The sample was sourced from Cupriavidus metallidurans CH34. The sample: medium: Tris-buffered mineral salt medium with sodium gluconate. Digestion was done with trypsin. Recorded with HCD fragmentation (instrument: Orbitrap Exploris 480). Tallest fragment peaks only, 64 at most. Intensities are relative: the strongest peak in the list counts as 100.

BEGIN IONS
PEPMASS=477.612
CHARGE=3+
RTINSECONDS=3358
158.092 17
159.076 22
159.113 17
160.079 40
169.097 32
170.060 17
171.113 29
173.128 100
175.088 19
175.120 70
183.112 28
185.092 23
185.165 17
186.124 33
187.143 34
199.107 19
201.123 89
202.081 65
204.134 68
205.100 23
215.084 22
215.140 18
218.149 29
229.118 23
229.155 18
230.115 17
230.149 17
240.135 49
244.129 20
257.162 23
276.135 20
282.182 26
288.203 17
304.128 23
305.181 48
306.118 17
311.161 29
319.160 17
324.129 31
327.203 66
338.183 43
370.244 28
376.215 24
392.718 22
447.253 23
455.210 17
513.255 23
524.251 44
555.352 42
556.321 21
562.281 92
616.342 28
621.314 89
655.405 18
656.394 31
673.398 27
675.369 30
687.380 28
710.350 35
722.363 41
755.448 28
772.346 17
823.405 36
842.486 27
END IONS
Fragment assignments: 186.124 y2-H2O, 204.134 y2, 240.135 b2-NH3, 244.129 AAT internal, 257.162 b2, 305.181 y3, 338.183 y7^2, 370.244 b3, 376.215 y4, 447.253 y5, 562.281 y6, 655.405 b6, 675.369 y7
Peptide candidates:
#1 AK[+57.0215]ILATTLDAATGK (confidence 0.45)
#2 [+57.0215]-AKILATTLDAATGK (confidence 0.25)
Neutral mass: 1429.814 Da